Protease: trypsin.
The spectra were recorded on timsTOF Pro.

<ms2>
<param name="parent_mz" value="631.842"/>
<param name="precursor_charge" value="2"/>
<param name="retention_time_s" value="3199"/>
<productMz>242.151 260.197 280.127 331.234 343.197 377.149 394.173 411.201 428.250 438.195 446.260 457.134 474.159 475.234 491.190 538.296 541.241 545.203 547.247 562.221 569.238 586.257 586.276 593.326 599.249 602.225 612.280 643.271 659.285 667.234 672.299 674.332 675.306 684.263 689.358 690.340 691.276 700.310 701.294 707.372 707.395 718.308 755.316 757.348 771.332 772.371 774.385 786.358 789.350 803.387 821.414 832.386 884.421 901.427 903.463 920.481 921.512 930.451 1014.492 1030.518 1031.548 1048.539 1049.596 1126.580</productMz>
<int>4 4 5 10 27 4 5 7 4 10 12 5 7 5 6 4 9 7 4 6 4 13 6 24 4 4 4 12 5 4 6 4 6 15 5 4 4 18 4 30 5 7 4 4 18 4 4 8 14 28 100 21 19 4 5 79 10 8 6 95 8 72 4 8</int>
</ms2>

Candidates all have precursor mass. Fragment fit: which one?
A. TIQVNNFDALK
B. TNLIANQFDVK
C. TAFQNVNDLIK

A. The b and y ion matches total 9 for A, 1 for B and 1 for C.

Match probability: 0.99
Identified fragments: internal IQ 242.151; y2 260.197; y3 331.234; b3 343.197; y4-H2O 428.250; y4 446.260; internal NNFD 491.190; b5-H2O 538.296; y5 593.326; y6-H2O 689.358; y6-NH3 690.340; y6 707.372; y7 821.414; y8-NH3 903.463; y8 920.481; y9 1048.539